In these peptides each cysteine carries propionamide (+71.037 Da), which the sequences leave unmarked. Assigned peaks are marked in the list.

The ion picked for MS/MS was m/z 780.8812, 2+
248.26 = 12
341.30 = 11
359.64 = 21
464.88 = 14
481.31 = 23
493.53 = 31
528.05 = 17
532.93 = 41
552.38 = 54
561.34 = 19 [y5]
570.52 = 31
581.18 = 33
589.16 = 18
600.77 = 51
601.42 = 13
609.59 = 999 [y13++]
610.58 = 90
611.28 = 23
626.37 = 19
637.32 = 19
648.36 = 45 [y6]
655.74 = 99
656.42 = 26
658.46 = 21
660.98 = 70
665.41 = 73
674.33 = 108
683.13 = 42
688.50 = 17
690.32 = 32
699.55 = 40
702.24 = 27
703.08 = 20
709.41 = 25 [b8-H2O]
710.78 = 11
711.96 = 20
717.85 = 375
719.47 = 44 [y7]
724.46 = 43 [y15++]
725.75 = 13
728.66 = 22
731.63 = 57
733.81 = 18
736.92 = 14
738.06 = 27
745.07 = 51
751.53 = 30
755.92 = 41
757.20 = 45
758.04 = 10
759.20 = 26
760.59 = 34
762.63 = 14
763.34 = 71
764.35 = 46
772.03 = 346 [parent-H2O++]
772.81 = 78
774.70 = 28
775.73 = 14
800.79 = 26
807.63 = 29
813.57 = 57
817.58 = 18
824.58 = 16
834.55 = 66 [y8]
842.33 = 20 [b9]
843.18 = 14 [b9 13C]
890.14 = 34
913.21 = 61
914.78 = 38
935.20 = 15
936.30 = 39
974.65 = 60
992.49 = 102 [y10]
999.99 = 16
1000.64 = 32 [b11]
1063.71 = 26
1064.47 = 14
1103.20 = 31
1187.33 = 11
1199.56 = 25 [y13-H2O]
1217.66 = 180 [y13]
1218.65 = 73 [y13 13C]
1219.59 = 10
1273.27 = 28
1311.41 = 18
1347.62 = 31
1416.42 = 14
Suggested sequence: LTEPGAGTDASGQQTK (99%)
Modified residues: none
Elemental formula: C63H105N19O27
Monoisotopic mass: 1559.7427 Da
Mass error: +3.3 ppm
Intensity explained: 43%
Bonds covered: 7 of 15
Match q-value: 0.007
Residues whose order the peaks leave open: T2-E3, P4-A6, G7-T8, G12-K16

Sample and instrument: The sample derives from Eubacterium maltosivorans. Sample details: material: cells; time: late exponential phase. Protease: trypsin. The spectra come from LTQ Orbitrap, and fragmentation was by CID. MS2 resolution: low (0.5 m/z tolerance).